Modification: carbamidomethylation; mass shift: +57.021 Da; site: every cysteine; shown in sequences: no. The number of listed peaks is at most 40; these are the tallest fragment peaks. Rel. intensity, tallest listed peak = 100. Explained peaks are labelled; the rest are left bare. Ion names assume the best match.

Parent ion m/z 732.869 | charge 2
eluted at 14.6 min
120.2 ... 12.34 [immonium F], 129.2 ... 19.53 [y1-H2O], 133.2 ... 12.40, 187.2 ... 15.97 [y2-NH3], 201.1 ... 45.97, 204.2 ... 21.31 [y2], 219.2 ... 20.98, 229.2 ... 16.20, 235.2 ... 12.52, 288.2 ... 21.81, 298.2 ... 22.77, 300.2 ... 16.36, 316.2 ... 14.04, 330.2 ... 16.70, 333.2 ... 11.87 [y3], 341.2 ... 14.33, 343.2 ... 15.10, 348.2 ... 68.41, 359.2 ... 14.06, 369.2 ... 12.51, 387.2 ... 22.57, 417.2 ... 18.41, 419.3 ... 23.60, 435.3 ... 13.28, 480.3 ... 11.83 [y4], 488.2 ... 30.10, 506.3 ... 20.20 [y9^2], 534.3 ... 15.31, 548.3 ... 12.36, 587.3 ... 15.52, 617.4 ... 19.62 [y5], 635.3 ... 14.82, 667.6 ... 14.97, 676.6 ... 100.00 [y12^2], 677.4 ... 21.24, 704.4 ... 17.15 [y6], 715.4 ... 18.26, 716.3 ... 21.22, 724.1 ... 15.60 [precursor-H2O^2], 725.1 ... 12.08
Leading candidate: IPNEGHISHFQ(deam)GK
Conf.: very strong
Competing matches: none found
Calculated monoisotopic mass: 1463.7157 Da
Explained intensity: 31%
Backbone bonds with an ion: 7 of 12
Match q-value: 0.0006
Source protein: Neural cell adhesion molecule L1-like protein (CHL1, O00533)
Protein positions: 94-106
Species: Homo sapiens
Measured neutral mass: 1463.723 Da
Residues whose order the peaks leave open: P2-E4, G5-I7, G12-K13

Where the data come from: Sample source (organism): Homo sapiens. Experimental condition: material: cerebrospinal fluid; clinical group: preeclampsia. Digestion enzyme: trypsin. Measured on Orbitrap Fusion Lumos. Fragment tolerance: 0.5 m/z.